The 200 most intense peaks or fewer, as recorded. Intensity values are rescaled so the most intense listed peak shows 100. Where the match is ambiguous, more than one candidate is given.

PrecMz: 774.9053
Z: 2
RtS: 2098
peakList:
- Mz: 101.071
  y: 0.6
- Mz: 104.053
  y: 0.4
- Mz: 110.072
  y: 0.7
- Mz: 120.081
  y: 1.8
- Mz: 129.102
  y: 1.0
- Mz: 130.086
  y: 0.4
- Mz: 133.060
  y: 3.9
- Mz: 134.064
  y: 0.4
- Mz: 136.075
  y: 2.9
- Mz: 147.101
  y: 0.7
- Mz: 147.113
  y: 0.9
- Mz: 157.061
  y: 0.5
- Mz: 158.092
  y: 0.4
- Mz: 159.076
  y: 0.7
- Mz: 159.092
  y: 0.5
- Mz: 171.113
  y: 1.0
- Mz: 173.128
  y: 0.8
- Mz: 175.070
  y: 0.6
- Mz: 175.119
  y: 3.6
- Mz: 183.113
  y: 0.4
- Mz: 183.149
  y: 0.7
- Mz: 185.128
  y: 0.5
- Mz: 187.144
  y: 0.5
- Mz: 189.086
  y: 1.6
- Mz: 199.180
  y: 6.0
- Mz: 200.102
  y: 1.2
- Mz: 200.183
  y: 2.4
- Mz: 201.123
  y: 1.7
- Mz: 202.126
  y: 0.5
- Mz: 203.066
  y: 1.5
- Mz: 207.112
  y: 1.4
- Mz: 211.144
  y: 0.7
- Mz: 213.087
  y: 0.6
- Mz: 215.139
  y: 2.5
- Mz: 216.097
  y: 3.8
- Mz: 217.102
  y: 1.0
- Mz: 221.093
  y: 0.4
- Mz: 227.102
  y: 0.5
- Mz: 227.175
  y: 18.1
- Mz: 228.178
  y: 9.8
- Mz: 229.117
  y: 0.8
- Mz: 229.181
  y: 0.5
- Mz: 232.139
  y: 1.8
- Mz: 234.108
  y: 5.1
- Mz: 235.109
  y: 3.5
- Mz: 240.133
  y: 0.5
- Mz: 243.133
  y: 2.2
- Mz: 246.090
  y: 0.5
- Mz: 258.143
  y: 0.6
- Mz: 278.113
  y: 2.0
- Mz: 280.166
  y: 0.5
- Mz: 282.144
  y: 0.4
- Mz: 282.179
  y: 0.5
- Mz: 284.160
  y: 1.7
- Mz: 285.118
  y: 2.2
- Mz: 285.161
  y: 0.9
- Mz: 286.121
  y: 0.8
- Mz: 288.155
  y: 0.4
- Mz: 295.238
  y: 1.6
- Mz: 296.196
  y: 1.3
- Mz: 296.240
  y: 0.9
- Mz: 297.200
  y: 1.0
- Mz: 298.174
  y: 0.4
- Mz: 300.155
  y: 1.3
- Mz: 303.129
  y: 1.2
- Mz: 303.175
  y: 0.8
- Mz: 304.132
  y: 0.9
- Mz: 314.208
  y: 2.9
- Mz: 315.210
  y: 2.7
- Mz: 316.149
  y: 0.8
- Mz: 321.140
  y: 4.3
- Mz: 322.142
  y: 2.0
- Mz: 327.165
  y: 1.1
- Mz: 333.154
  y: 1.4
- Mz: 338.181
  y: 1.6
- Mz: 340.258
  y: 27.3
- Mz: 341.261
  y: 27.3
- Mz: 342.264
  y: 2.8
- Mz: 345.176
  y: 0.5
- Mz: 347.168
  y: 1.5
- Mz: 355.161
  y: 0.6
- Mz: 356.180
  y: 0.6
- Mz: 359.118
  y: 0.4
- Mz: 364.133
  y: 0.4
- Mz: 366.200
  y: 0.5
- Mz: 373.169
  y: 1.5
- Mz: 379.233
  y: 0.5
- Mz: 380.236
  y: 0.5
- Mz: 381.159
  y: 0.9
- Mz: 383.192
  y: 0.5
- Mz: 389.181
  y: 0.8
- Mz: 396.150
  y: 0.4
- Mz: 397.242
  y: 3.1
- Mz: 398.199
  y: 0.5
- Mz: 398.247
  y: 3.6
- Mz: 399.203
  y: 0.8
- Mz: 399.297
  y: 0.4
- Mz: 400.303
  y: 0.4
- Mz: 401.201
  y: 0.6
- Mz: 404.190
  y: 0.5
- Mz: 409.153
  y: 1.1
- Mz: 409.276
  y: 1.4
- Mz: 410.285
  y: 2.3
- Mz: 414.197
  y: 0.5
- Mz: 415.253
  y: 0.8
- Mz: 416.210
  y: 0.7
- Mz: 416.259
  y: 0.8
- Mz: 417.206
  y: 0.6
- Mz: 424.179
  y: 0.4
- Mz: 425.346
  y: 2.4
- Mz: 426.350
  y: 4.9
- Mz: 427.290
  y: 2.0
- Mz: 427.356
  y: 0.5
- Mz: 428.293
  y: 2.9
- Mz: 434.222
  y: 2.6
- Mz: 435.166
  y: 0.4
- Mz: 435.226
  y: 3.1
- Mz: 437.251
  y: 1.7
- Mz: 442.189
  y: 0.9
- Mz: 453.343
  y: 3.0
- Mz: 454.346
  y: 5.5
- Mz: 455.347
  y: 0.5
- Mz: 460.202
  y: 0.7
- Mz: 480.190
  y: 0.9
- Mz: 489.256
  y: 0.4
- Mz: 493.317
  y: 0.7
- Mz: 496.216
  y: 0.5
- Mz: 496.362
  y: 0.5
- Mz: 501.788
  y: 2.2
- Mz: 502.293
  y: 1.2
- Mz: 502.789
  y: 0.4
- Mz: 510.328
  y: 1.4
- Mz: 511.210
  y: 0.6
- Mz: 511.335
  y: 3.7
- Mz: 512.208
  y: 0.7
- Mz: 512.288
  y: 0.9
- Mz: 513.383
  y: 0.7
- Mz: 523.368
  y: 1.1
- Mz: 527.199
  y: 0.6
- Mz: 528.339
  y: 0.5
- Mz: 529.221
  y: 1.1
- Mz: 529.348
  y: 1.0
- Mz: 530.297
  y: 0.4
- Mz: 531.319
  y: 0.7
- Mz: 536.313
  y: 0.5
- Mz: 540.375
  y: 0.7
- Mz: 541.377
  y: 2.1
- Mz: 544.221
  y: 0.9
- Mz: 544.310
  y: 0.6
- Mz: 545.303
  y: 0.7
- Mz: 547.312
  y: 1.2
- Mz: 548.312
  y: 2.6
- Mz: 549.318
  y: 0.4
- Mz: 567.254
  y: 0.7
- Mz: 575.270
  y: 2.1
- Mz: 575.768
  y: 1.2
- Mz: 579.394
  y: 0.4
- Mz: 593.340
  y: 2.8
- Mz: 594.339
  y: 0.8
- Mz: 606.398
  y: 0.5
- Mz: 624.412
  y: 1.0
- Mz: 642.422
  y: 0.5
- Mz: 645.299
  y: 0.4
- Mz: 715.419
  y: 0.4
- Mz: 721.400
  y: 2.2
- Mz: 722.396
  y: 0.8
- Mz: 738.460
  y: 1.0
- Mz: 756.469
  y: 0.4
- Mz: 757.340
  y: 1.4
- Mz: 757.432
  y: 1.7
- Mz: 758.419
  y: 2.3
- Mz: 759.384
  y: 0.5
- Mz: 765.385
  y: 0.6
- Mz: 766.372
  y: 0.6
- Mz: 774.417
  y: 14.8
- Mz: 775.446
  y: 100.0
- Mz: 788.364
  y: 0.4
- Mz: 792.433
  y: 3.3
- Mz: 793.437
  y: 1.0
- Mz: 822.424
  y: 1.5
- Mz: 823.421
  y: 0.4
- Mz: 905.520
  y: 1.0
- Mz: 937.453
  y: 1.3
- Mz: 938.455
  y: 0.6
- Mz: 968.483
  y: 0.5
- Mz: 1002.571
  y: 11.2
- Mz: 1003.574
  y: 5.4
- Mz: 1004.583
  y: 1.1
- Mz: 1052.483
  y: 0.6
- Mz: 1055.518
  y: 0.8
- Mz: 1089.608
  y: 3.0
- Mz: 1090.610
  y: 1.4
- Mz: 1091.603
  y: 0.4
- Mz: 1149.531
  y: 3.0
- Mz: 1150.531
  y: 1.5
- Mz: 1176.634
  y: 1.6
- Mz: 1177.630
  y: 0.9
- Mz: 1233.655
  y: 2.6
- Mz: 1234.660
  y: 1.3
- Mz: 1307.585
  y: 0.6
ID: SDLGSSPLAQGVVYR
ID confidence: secure, 99%
Modified residues: none
Formula: C67H109N19O23
Monoisotopic mass: 1547.7944 Da
Mass error: +1.1 ppm
Explained intensity: 14%
Neutral mass: 1547.796 Da
Assignments:
101.071: immonium Q
136.075: immonium Y
158.092: y(1)-NH3
175.070: a(2)
175.119: y(1)
203.066: b(2)
288.155: a(3)
316.149: b(3)
338.181: y(2)
345.176: a(4)
355.161: b(4)-H2O
373.169: b(4)
437.251: y(3)
442.189: b(5)-H2O
460.202: b(5)
501.788: y(9) 2+
502.293: y(9) 2+ 13C
529.221: b(6)-H2O
536.313: y(4)
545.303: y(10) 2+
593.340: y(5)
594.339: y(5) 13C
721.400: y(6)
792.433: y(7)
793.437: y(7) 13C
905.520: y(8)
1002.571: y(9)
1003.574: y(9) 13C
1004.583: y(9) 13C2
1089.608: y(10)
1090.610: y(10) 13C
1176.634: y(11)
1177.630: y(11) 13C
1233.655: y(12)
1234.660: y(12) 13C

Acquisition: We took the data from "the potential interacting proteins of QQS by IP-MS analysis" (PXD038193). Organism of origin: Arabidopsis thaliana. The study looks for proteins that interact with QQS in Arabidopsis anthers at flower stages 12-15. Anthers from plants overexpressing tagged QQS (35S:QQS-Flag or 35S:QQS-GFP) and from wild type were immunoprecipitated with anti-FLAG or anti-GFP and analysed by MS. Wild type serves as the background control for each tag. Anthers at flower stages 12-15 were collected; proteins were immunoprecipitated via the FLAG or GFP tag and analysed by LC-MS/MS on an LTQ instrument. Sample conditions: material: anthers; time: flower stage 12-15; genotype: QQS overexpression (35S:QQS-GFP); extract: anti-GFP immunoprecipitation. Proteolysis: trypsin. Fragmentation by HCD; spectra measured on LTQ.